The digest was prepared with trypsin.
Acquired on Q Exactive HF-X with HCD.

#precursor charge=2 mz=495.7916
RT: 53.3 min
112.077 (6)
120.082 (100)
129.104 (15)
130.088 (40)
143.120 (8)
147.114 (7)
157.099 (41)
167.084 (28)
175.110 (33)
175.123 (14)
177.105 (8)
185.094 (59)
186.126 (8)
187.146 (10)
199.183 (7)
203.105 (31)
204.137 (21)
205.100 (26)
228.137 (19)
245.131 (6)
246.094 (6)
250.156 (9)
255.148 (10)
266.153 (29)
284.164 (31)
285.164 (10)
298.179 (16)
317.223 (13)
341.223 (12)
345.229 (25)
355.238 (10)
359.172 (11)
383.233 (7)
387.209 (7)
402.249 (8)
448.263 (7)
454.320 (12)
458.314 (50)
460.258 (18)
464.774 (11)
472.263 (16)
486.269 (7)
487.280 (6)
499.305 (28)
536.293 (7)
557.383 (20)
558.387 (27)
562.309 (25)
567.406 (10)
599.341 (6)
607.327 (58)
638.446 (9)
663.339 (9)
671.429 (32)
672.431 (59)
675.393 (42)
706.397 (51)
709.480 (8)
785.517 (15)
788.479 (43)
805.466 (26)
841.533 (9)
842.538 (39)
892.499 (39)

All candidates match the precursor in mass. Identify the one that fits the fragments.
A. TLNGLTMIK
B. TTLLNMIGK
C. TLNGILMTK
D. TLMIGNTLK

Option B, TTLLNMIGK.

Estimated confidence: 99%
Ions assigned:
* 147.114 = y1
* 204.137 = y2
* 317.223 = y3
* 448.263 = y4
* 562.309 = y5
* 675.393 = y6
* 788.479 = y7
* 203.105 = b2
* 129.104 = y1-H2O
* 130.088 = y1-NH3
* 186.126 = y2-H2O
* 185.094 = b2-H2O
* 298.179 = b3-H2O
* 175.110 = a2
* 487.280 = prec-NH3 2+
* 341.223 = int(LLN)
* 472.263 = int(LLNM)
Likely interfering peptide: FGLNVIAVR, 2+, precursor 494.81. Ions: y1 175.123, b2 205.100, y3 345.229, y4 458.314, y5 557.383, y6 671.429, y8 841.533